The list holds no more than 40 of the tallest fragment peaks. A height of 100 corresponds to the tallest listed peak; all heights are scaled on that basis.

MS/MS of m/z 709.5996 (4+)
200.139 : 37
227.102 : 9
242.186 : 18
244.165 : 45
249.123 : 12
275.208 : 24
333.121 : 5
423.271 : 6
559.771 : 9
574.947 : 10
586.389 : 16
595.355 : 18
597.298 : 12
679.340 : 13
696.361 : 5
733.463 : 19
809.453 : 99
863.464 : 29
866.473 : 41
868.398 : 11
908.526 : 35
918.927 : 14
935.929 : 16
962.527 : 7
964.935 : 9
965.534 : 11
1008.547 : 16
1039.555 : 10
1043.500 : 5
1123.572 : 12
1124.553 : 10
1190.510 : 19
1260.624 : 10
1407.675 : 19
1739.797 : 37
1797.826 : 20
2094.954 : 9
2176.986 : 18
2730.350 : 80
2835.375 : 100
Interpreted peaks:
  275.21 y2 +KK
  1008.55 y8
  1123.57 y9 +D
  1260.62 y10 +H
  1407.68 y11 +F
  1739.80 y14 +C[Carbamidomethyl]TA
  935.93 y15²⁺ +M
  595.36 b5
  866.47 b7 +VD[Carbamidomethyl]
  965.53 b8 +V
  679.34 b11²⁺ +MC[Carbamidomethyl]T
  2835.38 parent
  333.12 internal-C[Carbamidomethyl]TA
Putative peptide: LVRPEVD[Carbamidomethyl]VMC[Carbamidomethyl]TAFHDNEETFLKK
Assignment confidence: less likely, 20%
Other possibilities: LVRPEVDVM[Carbamidomethyl]C[Carbamidomethyl]TAFHDNEETFLKK - less likely, 5%
The fragments leave the site open.

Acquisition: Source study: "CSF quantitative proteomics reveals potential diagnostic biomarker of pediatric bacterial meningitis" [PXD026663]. The sample analysed here came from Homo sapiens. Sample conditions: material: cerebrospinal fluid. Cleaved with trypsin. Acquisition was done on Q Exactive. Fragment m/z values are singly charged equivalents where a charge could be assigned, and as recorded otherwise.